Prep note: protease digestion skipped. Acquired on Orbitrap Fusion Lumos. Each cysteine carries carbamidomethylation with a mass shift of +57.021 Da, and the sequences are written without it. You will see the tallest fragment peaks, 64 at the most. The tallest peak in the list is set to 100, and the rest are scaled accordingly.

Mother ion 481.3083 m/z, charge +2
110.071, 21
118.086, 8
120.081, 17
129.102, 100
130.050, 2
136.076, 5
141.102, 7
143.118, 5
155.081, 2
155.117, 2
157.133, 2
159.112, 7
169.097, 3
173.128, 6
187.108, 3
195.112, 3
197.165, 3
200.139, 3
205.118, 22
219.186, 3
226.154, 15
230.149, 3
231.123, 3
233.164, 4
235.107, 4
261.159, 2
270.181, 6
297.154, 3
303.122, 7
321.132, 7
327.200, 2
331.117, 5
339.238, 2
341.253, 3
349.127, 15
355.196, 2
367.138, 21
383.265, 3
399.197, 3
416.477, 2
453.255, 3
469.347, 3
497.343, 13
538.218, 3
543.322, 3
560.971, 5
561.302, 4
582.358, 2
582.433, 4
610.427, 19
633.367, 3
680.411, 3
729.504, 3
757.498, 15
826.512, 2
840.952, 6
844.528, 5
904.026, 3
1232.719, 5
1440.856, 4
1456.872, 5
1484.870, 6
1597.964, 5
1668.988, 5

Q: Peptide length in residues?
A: Number of residues: 9.

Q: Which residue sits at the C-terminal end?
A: Valine (V)

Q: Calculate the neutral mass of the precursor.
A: In daltons, 960.602, from (m/z − 1.00728) × 2.

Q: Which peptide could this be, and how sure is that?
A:
1. KVLGVLFSV (firm)

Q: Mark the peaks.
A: y(1) 118.09, y(2) 205.12, b(3) 341.25, b(5) 497.34, b(6) 610.43, b(7) 757.50, b(8) 844.53, y(2)-H2O 187.11, b(8)-H2O 826.51, a(5) 469.35, a(6) 582.43, a(7) 729.50, int(VLG) 270.18, int(LGVL) 383.27, imm(F) 120.08

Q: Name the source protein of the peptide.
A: H(+)/Cl(-) exchange transporter 6 (CLCN6, P51797, Homo sapiens), residues 183 to 191.

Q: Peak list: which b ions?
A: b3, b5, b6, b7 and b8.

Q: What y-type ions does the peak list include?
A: y1 and y2.

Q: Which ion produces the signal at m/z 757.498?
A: m/z 757.498 is identified as b(7), representing the first 7 residues (KVLGVLF), charge 1+.